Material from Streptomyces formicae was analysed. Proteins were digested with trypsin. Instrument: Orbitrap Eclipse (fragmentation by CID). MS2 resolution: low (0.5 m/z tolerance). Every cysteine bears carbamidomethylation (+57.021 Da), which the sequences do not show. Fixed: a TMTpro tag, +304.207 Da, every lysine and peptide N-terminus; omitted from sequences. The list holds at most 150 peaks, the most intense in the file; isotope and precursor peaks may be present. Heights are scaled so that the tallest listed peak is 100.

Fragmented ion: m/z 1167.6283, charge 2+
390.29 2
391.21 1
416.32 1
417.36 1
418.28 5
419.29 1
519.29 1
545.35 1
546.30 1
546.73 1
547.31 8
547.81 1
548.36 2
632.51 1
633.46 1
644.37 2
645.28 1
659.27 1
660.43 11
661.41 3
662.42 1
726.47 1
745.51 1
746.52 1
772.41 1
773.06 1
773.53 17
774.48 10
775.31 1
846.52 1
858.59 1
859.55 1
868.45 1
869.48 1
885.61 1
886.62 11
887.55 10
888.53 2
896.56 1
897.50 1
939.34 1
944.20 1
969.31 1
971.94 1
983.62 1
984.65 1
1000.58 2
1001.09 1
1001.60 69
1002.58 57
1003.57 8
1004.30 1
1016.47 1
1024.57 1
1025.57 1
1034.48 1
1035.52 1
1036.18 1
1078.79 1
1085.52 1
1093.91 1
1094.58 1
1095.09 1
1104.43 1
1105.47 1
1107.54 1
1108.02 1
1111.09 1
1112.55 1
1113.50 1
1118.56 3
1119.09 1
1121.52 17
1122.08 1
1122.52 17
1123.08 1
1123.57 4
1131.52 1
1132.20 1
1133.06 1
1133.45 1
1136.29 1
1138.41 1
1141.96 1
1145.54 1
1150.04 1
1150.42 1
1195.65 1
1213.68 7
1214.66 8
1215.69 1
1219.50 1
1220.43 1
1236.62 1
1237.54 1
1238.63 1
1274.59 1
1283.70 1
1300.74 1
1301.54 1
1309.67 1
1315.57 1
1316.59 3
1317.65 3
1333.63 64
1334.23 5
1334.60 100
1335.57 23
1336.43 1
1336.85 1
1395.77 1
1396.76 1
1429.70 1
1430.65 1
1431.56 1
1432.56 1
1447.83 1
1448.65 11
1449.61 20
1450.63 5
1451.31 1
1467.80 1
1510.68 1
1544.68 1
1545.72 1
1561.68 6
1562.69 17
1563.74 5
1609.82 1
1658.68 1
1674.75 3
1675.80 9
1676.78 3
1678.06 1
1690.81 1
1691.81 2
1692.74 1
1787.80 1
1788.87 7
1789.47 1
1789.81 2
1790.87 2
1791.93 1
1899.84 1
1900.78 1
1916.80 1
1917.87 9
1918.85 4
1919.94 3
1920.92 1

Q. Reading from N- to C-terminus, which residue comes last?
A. Arginine (R)

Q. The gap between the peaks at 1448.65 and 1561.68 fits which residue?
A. The peaks are 113.03 apart, matching leucine or isoleucine (L/I) with residue mass 113.08.

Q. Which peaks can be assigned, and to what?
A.
m/z 1121.52: y9
m/z 1333.63: y11 +PD
m/z 1448.65: y12 +D
m/z 1561.68: y13 +L
m/z 1674.75: y14 +L
m/z 418.28: b1 +I
m/z 547.31: b2 +E
m/z 660.43: b3 +L
m/z 773.53: b4 +L
m/z 886.62: b5 +L
m/z 1001.60: b6 +D
m/z 1213.68: b8 +PD
m/z 1316.59: y11-NH3
m/z 419.29: b1 13C
m/z 661.41: b3 13C
m/z 774.48: b4 13C
m/z 1317.65: y11-NH3 13C

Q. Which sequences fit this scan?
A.
1. IELLLDPDSFNEVEQLR (confidence 99%)

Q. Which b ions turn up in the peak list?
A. b1, b2, b3, b4, b5, b6 and b8.